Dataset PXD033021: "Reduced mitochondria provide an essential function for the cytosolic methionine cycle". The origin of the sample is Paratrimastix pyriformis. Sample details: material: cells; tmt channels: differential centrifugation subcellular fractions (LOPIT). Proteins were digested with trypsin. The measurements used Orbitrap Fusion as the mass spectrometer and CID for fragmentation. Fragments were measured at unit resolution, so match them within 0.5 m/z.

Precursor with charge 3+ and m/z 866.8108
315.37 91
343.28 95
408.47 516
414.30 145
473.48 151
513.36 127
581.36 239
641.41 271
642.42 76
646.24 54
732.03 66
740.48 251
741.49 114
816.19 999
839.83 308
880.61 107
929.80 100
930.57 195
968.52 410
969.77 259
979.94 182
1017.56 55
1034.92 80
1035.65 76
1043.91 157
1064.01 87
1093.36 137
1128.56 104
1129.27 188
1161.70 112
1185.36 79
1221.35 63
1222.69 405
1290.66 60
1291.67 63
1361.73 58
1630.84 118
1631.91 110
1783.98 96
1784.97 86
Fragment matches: 473.48 is y2; 408.47 is y5++; 930.57 is y6; 1017.56 is y7; 1161.70 is y9; 1290.66 is y10; 1361.73 is y11; 732.03 is y12++; 1630.84 is y14; 816.19 is y14++; 880.61 is y15++; 929.80 is y16++; 979.94 is y17++; 1043.91 is y18++; 1093.36 is y19++; 1128.56 is y20++; 343.28 is b1; 414.30 is b2; 513.36 is b3; 641.41 is b4; 740.48 is b5; 968.52 is b7; 1783.98 is b16; 1064.01 is b19++; 1291.67 is b11-NH3; 315.37 is y3++ or a1; 581.36 is y9++ or y15-H2O+++; 642.42 is b4 M+1; 1631.91 is y14 M+1; 1784.97 is b16 M+1
Top candidate: [+229.1629]-IAVQVVEPATAEGSSDGERPK[+229.1629] [very strong, 99%]
Molecular formula: C106[13C]8H190N28[15N]2O38 | Mass error: +1.5 ppm | Explained intensity: 76% | Bonds covered: 15 of 20 | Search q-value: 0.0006 | Protein: Uroporphyrinogen-III synthase (PAPYR_9545, A0ABQ8UAR6) | Position in protein: 248-268 | Taxon: Paratrimastix pyriformis | Precursor neutral mass: 2597.411 Da | Order taken from the database: P8-A9, G13-S14, G17-R19, P20-K21